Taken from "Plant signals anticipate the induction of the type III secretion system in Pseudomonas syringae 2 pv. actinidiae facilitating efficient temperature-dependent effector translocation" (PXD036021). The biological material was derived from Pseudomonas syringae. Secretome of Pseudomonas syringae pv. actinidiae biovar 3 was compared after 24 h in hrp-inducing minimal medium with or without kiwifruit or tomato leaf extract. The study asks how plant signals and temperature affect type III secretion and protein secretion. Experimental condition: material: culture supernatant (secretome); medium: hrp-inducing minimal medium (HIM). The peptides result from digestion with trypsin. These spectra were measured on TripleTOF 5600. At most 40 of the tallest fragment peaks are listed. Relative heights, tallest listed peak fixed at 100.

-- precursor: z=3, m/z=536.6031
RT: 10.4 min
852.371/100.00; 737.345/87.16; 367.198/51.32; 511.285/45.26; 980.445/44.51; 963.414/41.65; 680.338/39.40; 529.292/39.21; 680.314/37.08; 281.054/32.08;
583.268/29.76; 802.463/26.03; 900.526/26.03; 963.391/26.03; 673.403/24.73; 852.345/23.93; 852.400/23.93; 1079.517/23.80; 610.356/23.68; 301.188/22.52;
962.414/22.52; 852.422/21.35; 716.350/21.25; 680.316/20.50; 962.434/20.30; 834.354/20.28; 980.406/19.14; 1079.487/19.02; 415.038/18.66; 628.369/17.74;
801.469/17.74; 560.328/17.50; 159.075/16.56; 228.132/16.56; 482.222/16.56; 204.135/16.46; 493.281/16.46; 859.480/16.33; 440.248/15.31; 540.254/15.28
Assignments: {"204.135": "y(2)", "367.198": "y(3)", "482.222": "y(4)", "583.268": "y(5)", "680.316": "y(6)", "737.345": "y(7)", "852.371": "y(8)", "980.445": "y(9)", "1079.487": "y(10)", "540.254": "y(10)++", "159.075": "b(2)", "529.292": "b(6)", "628.369": "b(7)", "834.354": "y(8)-H2O", "962.414": "y(9)-H2O", "963.414": "y(9)-NH3", "716.350": "y(14)-H2O++", "511.285": "b(6)-H2O", "610.356": "b(7)-H2O", "228.132": "int. VQ"}
Proposed sequence: ASGITVVQDGPTDYGK, probability 99%
Modifications: none | Formula: C69H110N18O26 | Calculated mass: 1606.7839 Da | Bond coverage: 10 of 15 | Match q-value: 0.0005 | Precursor neutral mass: 1606.787 Da